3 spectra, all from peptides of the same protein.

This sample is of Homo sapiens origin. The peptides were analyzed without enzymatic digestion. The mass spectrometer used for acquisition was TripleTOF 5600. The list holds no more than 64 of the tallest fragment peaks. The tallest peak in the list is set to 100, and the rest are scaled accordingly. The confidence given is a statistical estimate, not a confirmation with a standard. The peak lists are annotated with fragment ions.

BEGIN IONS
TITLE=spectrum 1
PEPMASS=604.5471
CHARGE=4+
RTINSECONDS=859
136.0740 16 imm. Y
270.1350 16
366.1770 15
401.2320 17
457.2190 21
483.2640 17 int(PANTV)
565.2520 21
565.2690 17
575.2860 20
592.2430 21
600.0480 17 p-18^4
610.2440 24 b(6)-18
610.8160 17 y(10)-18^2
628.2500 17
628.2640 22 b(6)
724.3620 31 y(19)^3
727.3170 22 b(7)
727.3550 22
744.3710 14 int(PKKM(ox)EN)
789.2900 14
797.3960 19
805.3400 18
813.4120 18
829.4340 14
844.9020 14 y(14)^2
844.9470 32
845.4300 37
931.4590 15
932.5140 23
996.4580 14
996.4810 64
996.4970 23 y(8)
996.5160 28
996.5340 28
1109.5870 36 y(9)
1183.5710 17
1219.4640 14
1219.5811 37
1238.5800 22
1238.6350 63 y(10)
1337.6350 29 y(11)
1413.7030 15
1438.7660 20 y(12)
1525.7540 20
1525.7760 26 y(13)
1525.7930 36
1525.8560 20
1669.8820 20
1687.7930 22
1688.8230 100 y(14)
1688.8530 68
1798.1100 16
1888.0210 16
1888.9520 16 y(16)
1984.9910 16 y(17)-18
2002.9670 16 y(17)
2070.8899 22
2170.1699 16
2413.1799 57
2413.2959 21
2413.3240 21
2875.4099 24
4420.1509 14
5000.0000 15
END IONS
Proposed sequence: EDPANTVYSTVEIPKKM(ox)ENPH (very strong)

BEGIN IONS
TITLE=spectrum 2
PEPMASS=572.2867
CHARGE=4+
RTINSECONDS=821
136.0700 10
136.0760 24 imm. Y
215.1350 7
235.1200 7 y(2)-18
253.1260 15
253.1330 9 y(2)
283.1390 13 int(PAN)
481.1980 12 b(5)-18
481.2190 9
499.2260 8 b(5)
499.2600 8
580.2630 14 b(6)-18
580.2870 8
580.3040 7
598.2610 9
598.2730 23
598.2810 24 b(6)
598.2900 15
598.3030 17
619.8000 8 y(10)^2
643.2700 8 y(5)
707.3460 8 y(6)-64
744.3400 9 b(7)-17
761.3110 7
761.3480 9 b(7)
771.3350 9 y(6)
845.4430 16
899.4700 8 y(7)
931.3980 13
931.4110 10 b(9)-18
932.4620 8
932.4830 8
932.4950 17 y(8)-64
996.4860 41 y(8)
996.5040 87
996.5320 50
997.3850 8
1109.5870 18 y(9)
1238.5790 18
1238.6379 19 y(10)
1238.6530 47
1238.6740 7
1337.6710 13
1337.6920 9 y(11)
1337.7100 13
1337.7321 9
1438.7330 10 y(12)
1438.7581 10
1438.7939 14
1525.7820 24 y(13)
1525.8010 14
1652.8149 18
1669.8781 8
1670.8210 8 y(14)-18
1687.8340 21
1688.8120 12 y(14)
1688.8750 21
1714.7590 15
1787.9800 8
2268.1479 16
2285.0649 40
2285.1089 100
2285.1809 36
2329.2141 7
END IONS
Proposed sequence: DPANTVYSTVEIPKKM(ox)ENPH (very strong)

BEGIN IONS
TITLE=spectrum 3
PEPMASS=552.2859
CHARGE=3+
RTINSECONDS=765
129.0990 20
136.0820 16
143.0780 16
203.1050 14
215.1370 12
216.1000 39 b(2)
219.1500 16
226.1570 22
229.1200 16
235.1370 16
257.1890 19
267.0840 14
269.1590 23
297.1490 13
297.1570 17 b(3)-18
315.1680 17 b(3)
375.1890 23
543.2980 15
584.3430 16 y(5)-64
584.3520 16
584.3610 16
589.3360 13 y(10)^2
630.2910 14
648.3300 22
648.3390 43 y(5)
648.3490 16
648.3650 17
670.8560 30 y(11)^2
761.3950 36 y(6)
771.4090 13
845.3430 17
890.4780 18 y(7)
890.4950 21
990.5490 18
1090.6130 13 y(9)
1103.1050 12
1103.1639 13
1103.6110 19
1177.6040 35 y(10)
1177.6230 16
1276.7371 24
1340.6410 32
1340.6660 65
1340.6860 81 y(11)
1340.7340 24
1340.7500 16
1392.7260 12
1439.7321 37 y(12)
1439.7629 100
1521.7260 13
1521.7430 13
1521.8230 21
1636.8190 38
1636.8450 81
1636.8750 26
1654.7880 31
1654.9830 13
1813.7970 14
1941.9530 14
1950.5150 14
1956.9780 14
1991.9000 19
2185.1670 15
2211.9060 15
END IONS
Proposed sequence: NTVYSTVEIPKKM(ox)E (very strong)

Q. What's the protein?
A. SLAM family member 7 (SLAMF7, Q9NQ25).

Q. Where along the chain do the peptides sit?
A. EDPANTVYSTVEIPKKMENPH (297-317), DPANTVYSTVEIPKKMENPH (298-317), NTVYSTVEIPKKME (301-314).

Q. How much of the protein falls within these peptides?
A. Sequence coverage: 21/335 residues, 6%.